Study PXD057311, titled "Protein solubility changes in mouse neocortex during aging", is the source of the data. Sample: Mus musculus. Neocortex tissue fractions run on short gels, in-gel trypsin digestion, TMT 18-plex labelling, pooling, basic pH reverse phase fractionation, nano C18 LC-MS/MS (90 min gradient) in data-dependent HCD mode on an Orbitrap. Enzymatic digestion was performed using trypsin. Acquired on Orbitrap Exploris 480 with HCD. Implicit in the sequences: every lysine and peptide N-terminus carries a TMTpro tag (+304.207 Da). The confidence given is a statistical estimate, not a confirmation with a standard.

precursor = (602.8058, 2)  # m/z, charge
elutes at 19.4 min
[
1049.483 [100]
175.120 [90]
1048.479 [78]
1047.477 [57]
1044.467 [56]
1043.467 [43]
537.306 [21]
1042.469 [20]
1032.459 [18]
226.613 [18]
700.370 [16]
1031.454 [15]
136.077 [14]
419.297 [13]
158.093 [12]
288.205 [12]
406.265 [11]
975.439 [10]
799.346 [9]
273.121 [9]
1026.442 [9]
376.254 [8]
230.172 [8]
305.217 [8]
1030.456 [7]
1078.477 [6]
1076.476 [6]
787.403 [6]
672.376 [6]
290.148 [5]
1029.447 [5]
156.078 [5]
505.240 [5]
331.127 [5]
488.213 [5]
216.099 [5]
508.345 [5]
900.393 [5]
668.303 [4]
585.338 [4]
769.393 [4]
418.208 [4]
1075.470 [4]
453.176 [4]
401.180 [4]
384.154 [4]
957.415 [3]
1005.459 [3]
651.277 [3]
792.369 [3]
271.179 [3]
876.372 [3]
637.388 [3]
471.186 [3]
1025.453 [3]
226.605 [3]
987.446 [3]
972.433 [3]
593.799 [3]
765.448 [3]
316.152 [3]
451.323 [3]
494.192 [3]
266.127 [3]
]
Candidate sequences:
1) TMYSQDR, firm
Monoisotopic mass: 1203.5879 Da
Precursor error: +7.6 ppm
Explained intensity: 30%
Bonds covered: 6 of 6
Source protein: Small ribosomal subunit protein mS22 (Mrps22, Q9CXW2)
Location: 216-222
Taxon: Mus musculus
Observed mass: 1203.597 Da
Order not fixed by the main ion series: none
Fragment assignments: y1 at 175.120 | y2 at 290.148 | y3 at 418.208 | y4 at 505.240 | y5 at 668.303 | y6 at 799.346 | b1 at 406.265 | b2 at 537.306 | b3 at 700.370 | b4 at 787.403 | y1-NH3 at 158.093 | y2-NH3 at 273.121 | y3-NH3 at 401.180 | y4-NH3 at 488.213 | y5-NH3 at 651.277 | b4-H2O at 769.393 | a3 at 672.376 | precursor-H2O++ at 593.799 | internal SQD at 331.127 | internal YSQD at 494.192 | immonium Y at 136.077 | whole tag at 305.217